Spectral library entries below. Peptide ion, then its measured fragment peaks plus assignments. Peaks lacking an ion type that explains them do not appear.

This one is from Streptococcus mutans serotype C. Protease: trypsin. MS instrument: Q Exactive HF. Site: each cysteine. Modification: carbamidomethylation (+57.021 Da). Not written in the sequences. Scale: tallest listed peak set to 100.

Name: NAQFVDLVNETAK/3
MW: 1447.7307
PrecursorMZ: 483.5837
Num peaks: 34
101.071 35 Q immonium
102.055 5 E immonium
120.081 59 F immonium
129.102 52 y1-H2O
130.086 18 y1-NH3
147.113 29 y1
158.092 15 a2
186.087 13 b2
200.103 5 int AQ
200.140 5 y2-H2O
201.123 52 y2-NH3
214.119 8 int VN
216.097 6 int NE-CO
218.149 14 y2
229.117 8 int DL
244.092 23 int NE
301.186 5 y3-H2O
314.144 63 b3
319.197 31 y3
327.129 13 int NET-H2O
343.159 5 int VNE
345.139 12 int NET
362.169 6 int FVD
430.232 8 y4-H2O
448.237 15 y4
461.213 38 b4
490.226 7 int QFVD
543.256 6 b5-NH3
545.258 19 y5-NH3
562.283 100 y5
661.354 60 y6
675.304 15 b6
774.428 8 y7
889.453 17 y8
Certainty: 99%

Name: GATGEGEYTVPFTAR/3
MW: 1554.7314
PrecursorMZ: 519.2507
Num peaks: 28
120.081 4 F immonium
129.066 5 b2
136.076 23 Y immonium
158.092 2 y1-NH3
159.076 3 int TG
169.133 8 int VP-CO
173.093 2 int AT
175.119 15 y1
187.071 5 int GE
197.128 4 int VP
217.134 17 int PF-CO
229.129 2 y2-NH3
244.092 2 int GEG
245.129 8 int PF
288.119 2 int TGE
296.165 23 y5^2+
330.176 3 y3-NH3
346.177 4 int PFT
347.204 14 y3
494.271 20 y4
574.302 5 y5-NH3
584.229 8 b7-H2O
591.324 100 y5
602.233 2 b7
690.387 4 y6
747.292 4 b8-H2O
848.336 7 b9-H2O
954.493 3 y8
Certainty: 99%

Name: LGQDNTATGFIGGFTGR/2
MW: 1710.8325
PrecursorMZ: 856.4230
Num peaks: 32
120.081 18 F immonium
171.113 9 b2
175.119 12 y1
186.087 10 int GQ
216.097 4 int NT
230.076 18 int DN
232.140 10 y2
244.091 6 int QD
299.172 9 b3
301.115 10 int GQD
333.188 10 y3
414.196 11 b4
511.214 4 b5-NH3
537.274 14 y5
594.301 63 y6
611.273 4 b6-H2O
612.264 9 b6-NH3
707.386 36 y7
791.368 5 y16-NH3^2+
854.455 23 y8
911.471 81 y9
994.508 3 y10-H2O
1012.519 100 y10
1065.541 9 y11-H2O
1083.553 77 y11
1166.580 4 y12-H2O
1184.607 37 y12
1280.627 3 y13-H2O
1281.612 4 y13-NH3
1298.654 24 y13
1396.640 4 y14-NH3
1413.673 28 y14
Certainty: 99%